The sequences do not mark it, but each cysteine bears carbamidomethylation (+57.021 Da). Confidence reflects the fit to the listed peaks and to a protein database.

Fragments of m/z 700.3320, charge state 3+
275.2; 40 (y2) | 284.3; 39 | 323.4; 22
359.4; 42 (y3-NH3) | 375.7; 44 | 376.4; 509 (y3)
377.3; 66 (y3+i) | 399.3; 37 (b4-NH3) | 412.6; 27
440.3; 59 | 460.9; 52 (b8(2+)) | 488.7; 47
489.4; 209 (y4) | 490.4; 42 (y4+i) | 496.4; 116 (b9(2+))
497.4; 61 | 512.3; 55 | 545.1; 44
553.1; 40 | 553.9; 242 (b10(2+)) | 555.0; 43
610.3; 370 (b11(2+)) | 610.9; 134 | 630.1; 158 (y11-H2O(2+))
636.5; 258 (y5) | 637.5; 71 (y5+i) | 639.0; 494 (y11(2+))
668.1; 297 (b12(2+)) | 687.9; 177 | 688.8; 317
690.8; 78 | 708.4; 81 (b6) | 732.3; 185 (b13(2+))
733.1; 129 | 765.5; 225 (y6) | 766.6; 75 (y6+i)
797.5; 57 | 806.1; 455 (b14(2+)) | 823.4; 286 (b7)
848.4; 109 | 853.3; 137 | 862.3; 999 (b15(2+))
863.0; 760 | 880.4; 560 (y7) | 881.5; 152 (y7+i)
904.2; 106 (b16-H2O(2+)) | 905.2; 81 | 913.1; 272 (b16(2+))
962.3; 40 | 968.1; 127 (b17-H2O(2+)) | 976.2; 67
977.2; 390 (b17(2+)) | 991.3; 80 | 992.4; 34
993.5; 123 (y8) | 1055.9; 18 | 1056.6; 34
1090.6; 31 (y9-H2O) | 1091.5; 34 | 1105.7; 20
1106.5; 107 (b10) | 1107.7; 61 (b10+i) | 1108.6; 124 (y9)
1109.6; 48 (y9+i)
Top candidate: AEKSEYDPADLDEFLTQK
Confidence: very strong
Theoretical neutral mass: 2097.9742 Da
Error: -0.0 ppm
Bond coverage: 12 of 17
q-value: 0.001
Protein match: Trigger factor (tig, B1XL18)
Measured neutral mass: 2097.974 Da
Order not shown by the fragments: A1-Y6

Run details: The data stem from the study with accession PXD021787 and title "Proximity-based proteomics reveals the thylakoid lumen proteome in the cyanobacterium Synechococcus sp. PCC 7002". Species listed for the study: Synechococcus sp. and Picosynechococcus sp. PCC 7002. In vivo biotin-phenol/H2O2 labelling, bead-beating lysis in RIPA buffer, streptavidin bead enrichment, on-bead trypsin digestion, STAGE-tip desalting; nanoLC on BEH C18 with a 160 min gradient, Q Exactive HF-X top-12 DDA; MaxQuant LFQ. The sample: strain: PCC 7002; material: cells; medium: A+ medium, 37 °C, continuous light; treatment: biotin-phenol 2.5 mM 30 min then H2O2 10 mM 1 min (APEX2 labelling); extract: streptavidin enrichment of biotinylated proteins, on-bead trypsin digest. Digest: trypsin. Mass spectrometer: Q Exactive HF-X. Fragments were measured at unit resolution, so match them within 0.5 m/z.